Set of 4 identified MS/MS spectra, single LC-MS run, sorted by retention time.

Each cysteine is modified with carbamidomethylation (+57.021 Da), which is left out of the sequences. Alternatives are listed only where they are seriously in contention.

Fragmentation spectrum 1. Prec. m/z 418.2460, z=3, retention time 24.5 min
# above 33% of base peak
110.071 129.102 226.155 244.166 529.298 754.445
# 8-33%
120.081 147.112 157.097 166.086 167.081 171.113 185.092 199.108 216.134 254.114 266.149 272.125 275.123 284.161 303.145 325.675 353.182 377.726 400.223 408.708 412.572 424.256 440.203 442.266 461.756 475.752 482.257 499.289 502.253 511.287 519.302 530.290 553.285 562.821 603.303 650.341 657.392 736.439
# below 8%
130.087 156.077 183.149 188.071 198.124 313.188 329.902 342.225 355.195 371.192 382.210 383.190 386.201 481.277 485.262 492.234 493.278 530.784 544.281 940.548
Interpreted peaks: 147.112 (y1+ +K) | 244.166 (y2+ +P) | 442.266 (y4+ +PT) | 529.298 (y5+ +S) | 657.392 (y6+ +K) | 754.445 (y7+ +P) | 377.726 (y7++) | 940.548 (y9+ +SV) | 519.302 (y10++ +P) | 562.821 (y11++ +S) | 216.134 (b2+ +KS) | 313.188 (b3+ +P) | 157.097 (b3++) | 400.223 (b4+ +S) | 499.289 (b5+ +V) | 129.102 (y1-H2O+) | 130.087 (y1-NH3+) | 226.155 (y2-H2O+) | 424.256 (y4-H2O+) | 511.287 (y5-H2O+) | 736.439 (y7-H2O+) | 198.124 (b2-H2O+) | 199.108 (b2-NH3+) | 382.210 (b4-H2O+) | 383.190 (b4-NH3+) | 481.277 (b5-H2O+) | 482.257 (b5-NH3+) | 412.572 (p-NH3+++) | 167.081 (int(SP-H2O)) | 185.092 (int(SP)) | 254.114 (int(SPS-H2O)) | 266.149 (int(PSV-H2O)) | 272.125 (int(SPS)) | 284.161 (int(PSV)) | 371.192 (int(SPSV))
Possible peptides: {"KSPSVPKSPTPK": "99%"}
Chemical formula: C56H97N15O17 | Cleavages seen: 10 of 11 | Organism: Homo sapiens | Neutral mass: 1251.716 Da

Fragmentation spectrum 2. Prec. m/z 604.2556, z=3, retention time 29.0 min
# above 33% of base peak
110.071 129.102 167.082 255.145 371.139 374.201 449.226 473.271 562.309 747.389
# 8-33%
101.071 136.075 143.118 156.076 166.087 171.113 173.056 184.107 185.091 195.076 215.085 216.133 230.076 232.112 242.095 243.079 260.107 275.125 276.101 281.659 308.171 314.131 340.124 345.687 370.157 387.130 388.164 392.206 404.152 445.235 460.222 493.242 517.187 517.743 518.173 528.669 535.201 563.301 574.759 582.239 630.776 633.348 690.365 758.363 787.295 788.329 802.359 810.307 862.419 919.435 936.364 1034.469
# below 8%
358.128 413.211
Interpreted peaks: 255.145 (y2+ +HV) | 392.206 (y3+ +H) | 449.226 (y4+ +G) | 562.309 (y5+ +L) | 281.659 (y5++) | 633.348 (y6+ +A) | 690.365 (y7+ +G) | 345.687 (y7++) | 747.389 (y8+ +G) | 374.201 (y8++) | 862.419 (y9+ +D) | 919.435 (y10+ +G) | 460.222 (y10++) | 1034.469 (y11+ +D) | 517.743 (y11++) | 574.759 (y13++ +GG) | 260.107 (b2+ +QM) | 388.164 (b3+ +Q) | 535.201 (b4+ +M(ox)) | 242.095 (b2-H2O+) | 243.079 (b2-NH3+) | 370.157 (b3-H2O+) | 371.139 (b3-NH3+) | 517.187 (b4-H2O+) | 518.173 (b4-NH3+) | 101.071 (a1+) | 232.112 (a2+) | 143.118 (int(LG-CO)) | 171.113 (int(LG)) | 173.056 (int(GD)) | 230.076 (int(GGD)) | 275.125 (int(HH)) | 276.101 (int(QM(ox))) | 308.171 (int(LGH)) | 110.071 (H immonium)
Possible peptides: {"QMQM(ox)QGGDGDGGALGHHV": "99%"}
Chemical formula: C71H111N25O27S2 | Cleavages seen: 14 of 17 | Organism: Homo sapiens | Neutral mass: 1809.745 Da

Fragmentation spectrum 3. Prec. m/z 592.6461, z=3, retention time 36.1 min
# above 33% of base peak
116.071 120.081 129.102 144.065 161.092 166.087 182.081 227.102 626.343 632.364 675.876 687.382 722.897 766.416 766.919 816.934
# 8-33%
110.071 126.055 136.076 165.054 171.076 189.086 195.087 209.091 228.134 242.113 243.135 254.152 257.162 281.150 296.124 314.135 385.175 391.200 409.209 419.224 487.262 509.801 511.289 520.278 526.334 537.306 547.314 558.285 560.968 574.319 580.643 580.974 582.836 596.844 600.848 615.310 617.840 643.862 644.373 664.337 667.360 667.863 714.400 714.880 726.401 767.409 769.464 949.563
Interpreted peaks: 182.081 (y1+ +Y) | 281.150 (y2+ +V) | 409.209 (y3+ +Q) | 537.306 (y4+ +K) | 949.563 (y8+) | 643.862 (y11++ +SHL) | 687.382 (y12++ +S) | 722.897 (y13++ +A) | 766.416 (y14++ +S) | 816.934 (y15++ +T) | 144.065 (b1+ +(ac)-T) | 391.200 (y3-H2O+) | 520.278 (y4-NH3+) | 227.102 (b2-H2O+) | 314.135 (b3-H2O+) | 385.175 (b4-H2O+) | 116.071 (a1+) | 110.071 (H immonium) | 136.076 (Y immonium) | 766.919 (y14++ M+1)
Possible peptides: {"(ac)-TTSASSHLNKGIKQVY": "99%"}
Chemical formula: C77H126N22O26 | Cleavages seen: 10 of 15 | Organism: Homo sapiens | Neutral mass: 1774.916 Da

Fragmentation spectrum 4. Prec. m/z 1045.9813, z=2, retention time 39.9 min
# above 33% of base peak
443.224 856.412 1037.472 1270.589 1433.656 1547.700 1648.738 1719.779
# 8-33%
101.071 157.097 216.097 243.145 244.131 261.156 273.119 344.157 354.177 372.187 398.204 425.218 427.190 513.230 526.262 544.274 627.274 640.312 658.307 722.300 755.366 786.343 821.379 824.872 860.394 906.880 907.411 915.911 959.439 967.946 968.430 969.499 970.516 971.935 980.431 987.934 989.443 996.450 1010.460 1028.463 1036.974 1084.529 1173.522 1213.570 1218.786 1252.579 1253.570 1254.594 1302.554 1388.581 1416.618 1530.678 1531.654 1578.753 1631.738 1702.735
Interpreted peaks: 513.230 (y4+) | 627.274 (y5+ +N) | 755.366 (y6+ +K) | 856.412 (y7+ +T) | 969.499 (y8+ +L) | 1084.529 (y9+ +D) | 1213.570 (y10+ +E) | 1270.589 (y11+ +G) | 1433.656 (y12+ +Y) | 1547.700 (y13+ +N) | 1648.738 (y14+ +T) | 824.872 (y14++) | 1719.779 (y15+ +A) | 860.394 (y15++) | 967.946 (y17++ +SQ) | 996.450 (y18++ +G) | 157.097 (b2+ +VG) | 244.131 (b3+ +S) | 372.187 (b4+ +Q) | 443.224 (b5+ +A) | 544.274 (b6+ +T) | 658.307 (b7+ +N) | 821.379 (b8+ +Y) | 1578.753 (b15+) | 915.911 (b17++ +HD) | 980.431 (b18++ +E) | 1252.579 (y11-H2O+) | 1253.570 (y11-NH3+) | 1416.618 (y12-NH3+) | 1530.678 (y13-NH3+) | 1631.738 (y14-NH3+) | 1702.735 (y15-NH3+) | 959.439 (y17-NH3++) | 987.934 (y18-NH3++) | 354.177 (b4-H2O+) | 425.218 (b5-H2O+) | 526.262 (b6-H2O+) | 640.312 (b7-H2O+) | 989.443 (b10-H2O+) | 907.411 (b17-NH3++) | 971.935 (b18-NH3++) | 1036.974 (p-H2O++) | 1037.472 (p-NH3++) | 216.097 (int(SQ)) | 243.145 (int(KN)) | 273.119 (int(GSQ)) | 344.157 (int(GSQA)) | 101.071 (Q immonium)
Possible peptides: {"VGSQATNYGEDLTKNHDEL": "99%"}
Chemical formula: C87H135N25O35 | Cleavages seen: 17 of 18 | Organism: Homo sapiens | Neutral mass: 2089.948 Da

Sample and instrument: Source organism: Homo sapiens. Method used for fragmentation: HCD.